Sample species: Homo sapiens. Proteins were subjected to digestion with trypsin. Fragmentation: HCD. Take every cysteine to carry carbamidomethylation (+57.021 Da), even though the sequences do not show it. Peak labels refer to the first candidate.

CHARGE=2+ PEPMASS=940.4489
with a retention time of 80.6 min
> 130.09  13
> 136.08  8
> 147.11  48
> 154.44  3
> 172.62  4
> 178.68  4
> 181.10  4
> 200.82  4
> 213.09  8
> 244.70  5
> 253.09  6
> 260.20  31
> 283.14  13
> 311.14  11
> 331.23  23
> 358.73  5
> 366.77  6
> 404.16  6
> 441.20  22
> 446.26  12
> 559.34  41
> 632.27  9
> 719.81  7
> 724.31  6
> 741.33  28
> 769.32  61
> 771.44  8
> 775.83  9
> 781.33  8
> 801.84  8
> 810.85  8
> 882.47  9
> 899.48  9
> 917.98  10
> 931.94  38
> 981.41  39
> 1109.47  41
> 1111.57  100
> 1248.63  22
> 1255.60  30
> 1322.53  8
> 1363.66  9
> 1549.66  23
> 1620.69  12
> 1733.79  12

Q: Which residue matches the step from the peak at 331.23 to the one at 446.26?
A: The spacing comes out at 115.03. That corresponds to aspartate (D), residue mass 115.03.

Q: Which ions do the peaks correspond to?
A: y1 +K at 147.11; y2 +I at 260.20; y3 +A at 331.23; y4 +D at 446.26; y5 +L at 559.34; y7 +PD at 771.44; y8 +Q at 899.48; y10 +PD at 1111.57; y11 +H at 1248.63; y12 +D at 1363.66; b4 at 404.16; b6 +LD at 632.27; b7 +H at 769.32; b9 +PD at 981.41; b10 +Q at 1109.47; b14 at 1549.66; b15 +A at 1620.69; b15++ at 810.85; b16 +I at 1733.79; y1-NH3 at 130.09; y8-NH3 at 882.47; b15-H2O++ at 801.84; precursor-NH3++ at 931.94; int(PD) at 213.09; int(DH) at 253.09; int(PDLD) at 441.20

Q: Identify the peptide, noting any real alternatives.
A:
  MNGTLDHPDQPDLDAIK (0.99)

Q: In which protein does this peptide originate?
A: CUGBP Elav-like family member 1 (CELF1, Q92879), residues 1 to 17.

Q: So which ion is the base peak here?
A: The annotation at m/z 1111.57 is y10, which stands for the last 10 residues (PDQPDLDAIK), charge 1+.